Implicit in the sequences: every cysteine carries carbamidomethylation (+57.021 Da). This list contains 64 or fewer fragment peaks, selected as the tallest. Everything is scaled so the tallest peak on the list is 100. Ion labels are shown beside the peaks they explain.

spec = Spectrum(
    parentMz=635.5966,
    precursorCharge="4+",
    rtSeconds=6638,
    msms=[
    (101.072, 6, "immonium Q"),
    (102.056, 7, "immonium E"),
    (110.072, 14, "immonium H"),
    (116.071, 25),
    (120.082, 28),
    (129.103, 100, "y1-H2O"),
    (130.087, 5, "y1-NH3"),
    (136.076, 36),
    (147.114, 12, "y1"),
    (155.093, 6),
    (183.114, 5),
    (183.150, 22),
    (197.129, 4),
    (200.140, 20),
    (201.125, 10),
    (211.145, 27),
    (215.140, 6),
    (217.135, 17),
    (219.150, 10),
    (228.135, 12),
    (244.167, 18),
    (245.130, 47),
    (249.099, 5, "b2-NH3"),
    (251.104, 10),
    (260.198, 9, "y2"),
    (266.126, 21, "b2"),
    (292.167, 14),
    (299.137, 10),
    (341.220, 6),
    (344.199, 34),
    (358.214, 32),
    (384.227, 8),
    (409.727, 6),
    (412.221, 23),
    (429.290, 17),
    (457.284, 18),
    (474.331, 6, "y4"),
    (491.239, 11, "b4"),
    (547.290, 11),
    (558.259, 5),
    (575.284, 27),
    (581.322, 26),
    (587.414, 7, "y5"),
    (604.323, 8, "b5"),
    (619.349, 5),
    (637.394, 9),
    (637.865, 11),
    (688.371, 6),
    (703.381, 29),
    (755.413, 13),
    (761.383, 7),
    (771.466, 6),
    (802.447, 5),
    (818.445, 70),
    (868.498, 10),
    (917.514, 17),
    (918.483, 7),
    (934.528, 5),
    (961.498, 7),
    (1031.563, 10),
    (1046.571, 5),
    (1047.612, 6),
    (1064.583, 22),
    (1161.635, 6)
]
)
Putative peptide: HQPQIVGLNHQLEDEDVITILK
Reliability: 0.90
Mods: none
Formula: C112H183N31O36
Precursor error: +5.1 ppm
Intensity explained: 21%
Backbone bonds with an ion: 7 of 21
From protein: GTP-binding protein (DRG1, Q5A779)
Position in protein: 346-367
Observed mass: 2538.357 Da

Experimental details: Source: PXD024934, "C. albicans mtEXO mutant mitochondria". The sample was taken from Candida albicans. Experimental condition: material: isolated mitochondria; extract: FASP trypsin digest. Peptides were generated by digestion with trypsin. The peptide ions were fragmented by HCD; the mass spectrometer was LTQ Orbitrap Elite.